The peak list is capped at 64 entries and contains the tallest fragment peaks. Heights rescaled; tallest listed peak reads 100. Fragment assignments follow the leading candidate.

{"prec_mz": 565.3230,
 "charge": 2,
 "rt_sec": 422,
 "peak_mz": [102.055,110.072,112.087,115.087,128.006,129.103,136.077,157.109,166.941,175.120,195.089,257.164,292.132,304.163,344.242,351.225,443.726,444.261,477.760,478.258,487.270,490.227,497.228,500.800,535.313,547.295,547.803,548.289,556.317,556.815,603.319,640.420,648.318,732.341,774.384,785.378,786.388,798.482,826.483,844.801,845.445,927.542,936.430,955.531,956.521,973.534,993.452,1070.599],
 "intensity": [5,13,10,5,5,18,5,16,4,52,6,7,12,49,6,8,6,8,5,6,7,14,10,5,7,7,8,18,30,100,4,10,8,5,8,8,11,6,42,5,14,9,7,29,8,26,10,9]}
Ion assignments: 175.12 = y1 | 304.16 = y2 | 490.23 = y4 | 732.34 = y6 | 845.45 = y7 | 973.53 = y8 | 487.27 = y8(2+) | 640.42 = b5 | 826.48 = b7 | 955.53 = b8 | 478.26 = b8(2+) | 157.11 = y1-H2O | 956.52 = y8-NH3 | 798.48 = a7 | 556.32 = p-H2O(2+) | 556.82 = p-NH3(2+) | 102.06 = imm(E) | 112.09 = imm(R-NH3)
Interpretation: RKLLEGEER
Match probability: 99%
Elemental formula: C47H84N16O16
Mass error: +5.6 ppm
Cleavages seen: 6 of 8
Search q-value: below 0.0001
Source protein: Trigger factor (tig, A0A8S0Y1G2)
Precursor neutral mass: 1128.631 Da
Residues whose order the peaks leave open: L4-E5, G6-E7

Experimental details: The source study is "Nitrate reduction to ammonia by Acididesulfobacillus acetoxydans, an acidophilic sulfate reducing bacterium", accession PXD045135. The sample is from Acididesulfobacillus acetoxydans. Digest: trypsin. For these measurements the instrument was Orbitrap Exploris 480 and fragmentation was done by HCD.